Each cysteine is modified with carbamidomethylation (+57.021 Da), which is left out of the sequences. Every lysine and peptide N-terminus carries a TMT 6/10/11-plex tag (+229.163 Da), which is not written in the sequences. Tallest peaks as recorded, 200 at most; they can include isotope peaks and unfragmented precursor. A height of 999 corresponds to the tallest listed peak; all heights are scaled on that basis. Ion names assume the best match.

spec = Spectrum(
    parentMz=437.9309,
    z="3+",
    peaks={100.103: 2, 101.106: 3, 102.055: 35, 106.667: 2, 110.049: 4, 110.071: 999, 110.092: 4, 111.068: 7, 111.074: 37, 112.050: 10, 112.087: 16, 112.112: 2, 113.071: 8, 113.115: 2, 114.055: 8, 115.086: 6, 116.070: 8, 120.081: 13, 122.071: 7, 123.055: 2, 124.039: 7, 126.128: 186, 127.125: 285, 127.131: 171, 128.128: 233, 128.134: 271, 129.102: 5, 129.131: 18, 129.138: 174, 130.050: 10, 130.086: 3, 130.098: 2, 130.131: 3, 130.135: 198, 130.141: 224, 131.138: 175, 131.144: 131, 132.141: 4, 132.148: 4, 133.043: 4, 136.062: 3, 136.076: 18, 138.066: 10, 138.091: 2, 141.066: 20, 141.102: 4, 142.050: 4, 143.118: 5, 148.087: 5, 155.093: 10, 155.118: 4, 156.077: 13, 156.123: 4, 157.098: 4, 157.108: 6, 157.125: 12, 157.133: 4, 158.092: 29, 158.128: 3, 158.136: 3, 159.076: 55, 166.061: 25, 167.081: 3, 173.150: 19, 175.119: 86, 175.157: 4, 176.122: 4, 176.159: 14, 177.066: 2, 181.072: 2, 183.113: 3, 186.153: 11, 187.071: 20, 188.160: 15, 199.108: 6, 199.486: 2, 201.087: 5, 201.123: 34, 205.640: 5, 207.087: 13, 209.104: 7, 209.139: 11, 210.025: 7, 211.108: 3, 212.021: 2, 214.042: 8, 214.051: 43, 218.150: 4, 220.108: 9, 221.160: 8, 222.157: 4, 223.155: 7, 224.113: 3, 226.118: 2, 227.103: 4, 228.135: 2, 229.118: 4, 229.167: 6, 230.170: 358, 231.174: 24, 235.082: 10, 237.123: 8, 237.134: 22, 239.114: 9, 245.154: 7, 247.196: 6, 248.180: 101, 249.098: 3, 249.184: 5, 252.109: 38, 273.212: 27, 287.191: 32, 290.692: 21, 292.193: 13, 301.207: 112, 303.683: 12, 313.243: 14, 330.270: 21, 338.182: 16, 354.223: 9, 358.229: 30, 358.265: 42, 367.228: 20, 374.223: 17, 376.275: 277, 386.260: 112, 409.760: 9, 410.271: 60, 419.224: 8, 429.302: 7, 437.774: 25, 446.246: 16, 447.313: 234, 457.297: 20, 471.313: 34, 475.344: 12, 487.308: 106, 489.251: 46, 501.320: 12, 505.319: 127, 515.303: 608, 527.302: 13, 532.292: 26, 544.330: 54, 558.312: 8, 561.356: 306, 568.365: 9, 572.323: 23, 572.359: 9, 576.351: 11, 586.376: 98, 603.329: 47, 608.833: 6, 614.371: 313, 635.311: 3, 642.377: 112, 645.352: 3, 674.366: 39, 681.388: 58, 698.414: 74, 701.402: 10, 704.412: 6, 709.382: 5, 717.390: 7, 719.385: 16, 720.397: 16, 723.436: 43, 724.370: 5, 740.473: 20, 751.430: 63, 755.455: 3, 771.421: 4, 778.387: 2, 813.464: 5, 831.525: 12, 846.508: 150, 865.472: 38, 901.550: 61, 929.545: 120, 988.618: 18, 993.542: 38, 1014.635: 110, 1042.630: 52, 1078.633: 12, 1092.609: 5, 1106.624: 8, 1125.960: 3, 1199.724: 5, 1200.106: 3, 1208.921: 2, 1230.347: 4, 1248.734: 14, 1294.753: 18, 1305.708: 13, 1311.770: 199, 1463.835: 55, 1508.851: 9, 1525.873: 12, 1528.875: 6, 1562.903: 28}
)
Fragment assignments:
- Imm-H, 110.07
- b3, 515.30
- cleaved tag, 230.17
- b4, 614.37
- y3, 561.36
- reporter ion, 127.13
- y1, 376.28
- reporter ion, 128.13
- y2, 447.31
- reporter ion, 128.13
- reporter ion, 130.14
- p, 1311.77
- reporter ion, 130.14
- reporter ion, 126.13
- reporter ion, 131.14
- reporter ion, 129.14
- reporter ion, 127.13
- reporter ion, 131.14
- b2, 386.26
- a3, 487.31
- a4, 586.38
- y4, 698.41
- b5, 751.43
- y4-17, 681.39
- y3-17, 544.33
- a5, 723.44
- a2, 358.27
- b6, 865.47
- internal HN, 252.11
- Imm-H isotope, 111.07
- Imm-E, 102.06
- internal VE-28, 201.12
- b1, 287.19
- cleaved tag isotope, 231.17
- internal VH, 237.13
- reporter ion, 129.13
- internal VH-28, 209.14
- y2-18, 429.30
- reporter ion isotope, 132.14
- reporter ion isotope, 132.15
- internal VE, 229.12
- internal HN-28, 224.11
- internal VE-18, 211.11
- reporter ion, 130.13
Match: GVEVHNAK (confidence 0.99)
Modified residues: only the fixed ones
Formula: C52[13C]8H100N14[15N]2O16
Calculated monoisotopic mass: 1310.7712 Da
Precursor error: -0.3 ppm
Intensity explained: 70%
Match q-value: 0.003
Observed mass: 1310.771 Da

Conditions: Sampled organism(s): Homo sapiens. Recorded for this sample: material: esophageal biopsy; multiplexed: Barrett's esophagus, paired adjacent normal and non-Barrett's control biopsies. The digesting enzyme was trypsin. The data come from Q Exactive HF-X. The software merged each recognised isotope cluster into one peak at charge 1.